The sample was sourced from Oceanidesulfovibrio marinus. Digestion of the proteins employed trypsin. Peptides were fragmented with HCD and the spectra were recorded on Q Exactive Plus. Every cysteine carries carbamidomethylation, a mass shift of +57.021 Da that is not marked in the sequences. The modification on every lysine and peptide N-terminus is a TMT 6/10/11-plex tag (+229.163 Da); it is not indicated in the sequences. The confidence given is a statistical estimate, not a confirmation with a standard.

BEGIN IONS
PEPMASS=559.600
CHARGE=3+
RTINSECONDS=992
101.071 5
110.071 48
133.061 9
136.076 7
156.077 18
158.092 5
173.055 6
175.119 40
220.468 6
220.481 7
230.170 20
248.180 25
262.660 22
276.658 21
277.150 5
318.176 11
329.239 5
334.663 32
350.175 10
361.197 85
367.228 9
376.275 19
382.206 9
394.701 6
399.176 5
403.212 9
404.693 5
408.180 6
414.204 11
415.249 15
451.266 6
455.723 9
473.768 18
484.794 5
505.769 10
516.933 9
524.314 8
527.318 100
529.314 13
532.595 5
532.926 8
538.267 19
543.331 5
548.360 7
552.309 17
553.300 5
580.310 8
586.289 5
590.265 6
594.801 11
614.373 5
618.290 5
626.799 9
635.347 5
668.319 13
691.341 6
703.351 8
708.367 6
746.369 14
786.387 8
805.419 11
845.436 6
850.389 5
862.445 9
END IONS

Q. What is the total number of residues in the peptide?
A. The peptide has 12 residues.

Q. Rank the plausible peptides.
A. HADDM[Oxidation]GPQEYIR 0.99

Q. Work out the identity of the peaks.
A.
- 101.07: immonium Q
- 110.07: immonium H
- 136.08: immonium Y
- 158.09: y1-NH3
- 175.12: y1
- 230.17: whole tag
- 277.15: b3++
- 334.66: b4++
- 367.23: b1
- 394.70: y6-NH3++
- 399.18: b5-H2O++
- 403.21: y6++
- 408.18: b5++
- 451.27: y3
- 538.27: parent-CH4SO+++
- 580.31: y4
- 668.32: b4
- 691.34: y5-NH3
- 708.37: y5
- 805.42: y6
- 862.45: y7